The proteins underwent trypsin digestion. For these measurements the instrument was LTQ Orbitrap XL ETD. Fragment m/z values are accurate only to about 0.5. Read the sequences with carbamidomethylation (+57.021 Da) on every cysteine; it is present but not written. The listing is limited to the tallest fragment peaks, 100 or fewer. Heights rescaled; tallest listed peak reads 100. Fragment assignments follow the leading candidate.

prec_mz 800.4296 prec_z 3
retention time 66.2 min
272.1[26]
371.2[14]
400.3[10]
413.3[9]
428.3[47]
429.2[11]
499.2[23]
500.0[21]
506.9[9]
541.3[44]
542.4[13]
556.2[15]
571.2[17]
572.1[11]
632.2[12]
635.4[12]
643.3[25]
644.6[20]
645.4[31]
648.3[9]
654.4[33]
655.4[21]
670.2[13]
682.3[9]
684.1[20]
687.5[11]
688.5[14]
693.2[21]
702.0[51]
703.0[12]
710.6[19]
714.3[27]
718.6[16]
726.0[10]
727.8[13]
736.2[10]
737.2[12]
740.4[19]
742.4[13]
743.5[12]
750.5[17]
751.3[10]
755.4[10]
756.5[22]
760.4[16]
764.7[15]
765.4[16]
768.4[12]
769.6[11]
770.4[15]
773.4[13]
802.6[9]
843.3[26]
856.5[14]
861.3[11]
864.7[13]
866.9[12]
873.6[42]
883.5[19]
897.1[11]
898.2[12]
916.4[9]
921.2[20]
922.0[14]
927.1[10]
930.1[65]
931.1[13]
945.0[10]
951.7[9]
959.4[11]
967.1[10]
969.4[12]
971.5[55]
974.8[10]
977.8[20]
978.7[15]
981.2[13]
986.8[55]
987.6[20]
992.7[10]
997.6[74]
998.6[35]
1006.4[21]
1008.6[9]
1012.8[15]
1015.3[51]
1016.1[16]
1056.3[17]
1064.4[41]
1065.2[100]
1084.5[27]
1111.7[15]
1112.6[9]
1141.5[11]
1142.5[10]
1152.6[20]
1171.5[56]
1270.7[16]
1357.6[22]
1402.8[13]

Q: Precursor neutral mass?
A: (m/z − 1.00728) × 3 = 2398.267 Da.

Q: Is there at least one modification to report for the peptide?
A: No modification to report.

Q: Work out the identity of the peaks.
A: [(272.1, "y2"), (371.2, "y3"), (428.3, "y4"), (541.3, "y5"), (654.4, "y6"), (997.6, "y9"), (1111.7, "y10"), (400.3, "b4"), (770.4, "b8"), (506.9, "b10^2+"), (1141.5, "b11"), (571.2, "b11^2+"), (702.0, "b13^2+"), (873.6, "b16^2+"), (930.1, "b17^2+"), (986.8, "b18^2+"), (1015.3, "b19^2+"), (1064.4, "b20^2+"), (883.5, "b9 or y8-NH3"), (429.2, "y4 M+1"), (542.4, "y5 M+1"), (998.6, "y9 M+1"), (1112.6, "y10 M+1"), (1142.5, "b11 M+1")]

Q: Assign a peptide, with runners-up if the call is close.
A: ATARPTGDLEEFNPVFIIGVPR (high)